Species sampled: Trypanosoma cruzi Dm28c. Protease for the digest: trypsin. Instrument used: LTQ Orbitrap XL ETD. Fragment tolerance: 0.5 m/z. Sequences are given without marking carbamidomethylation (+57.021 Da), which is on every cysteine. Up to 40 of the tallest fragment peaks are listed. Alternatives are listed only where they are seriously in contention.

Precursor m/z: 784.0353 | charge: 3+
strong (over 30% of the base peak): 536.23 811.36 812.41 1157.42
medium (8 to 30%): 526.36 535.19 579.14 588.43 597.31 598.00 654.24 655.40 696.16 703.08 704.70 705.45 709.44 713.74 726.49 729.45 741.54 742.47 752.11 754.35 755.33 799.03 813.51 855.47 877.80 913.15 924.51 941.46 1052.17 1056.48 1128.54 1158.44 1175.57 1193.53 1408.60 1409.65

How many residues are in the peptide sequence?
Number of residues: 21.

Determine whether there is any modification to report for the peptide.
Negative.

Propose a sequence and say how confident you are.
YTANEFSQDTPATIGVEFMTK (0.99)

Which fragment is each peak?
526.36 y4, 579.14 b5 or b10^2, 597.31 y11^2, 655.40 y5, 713.74 b13^2, 726.49 b6, 754.35 y6, 755.33 y6+i, 799.03 b15^2, 811.36 y7, 812.41 y7+i, 913.15 b17^2, 924.51 y8, 941.46 b8, 1052.17 b19^2, 1056.48 b9, 1157.42 b10, 1158.44 b10+i, 1193.53 y11, 1408.60 b13-H2O

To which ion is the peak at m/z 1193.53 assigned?
The peak at m/z 1193.53 is assigned to y11, which represents the last 11 residues (PATIGVEFMTK), charge 1+.

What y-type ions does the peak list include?
y4, y5, y6, y7, y8 and y11.

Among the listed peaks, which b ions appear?
b6, b8, b9, b10, b13, b15, b17 and b19.

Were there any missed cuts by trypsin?
The peptide contains none.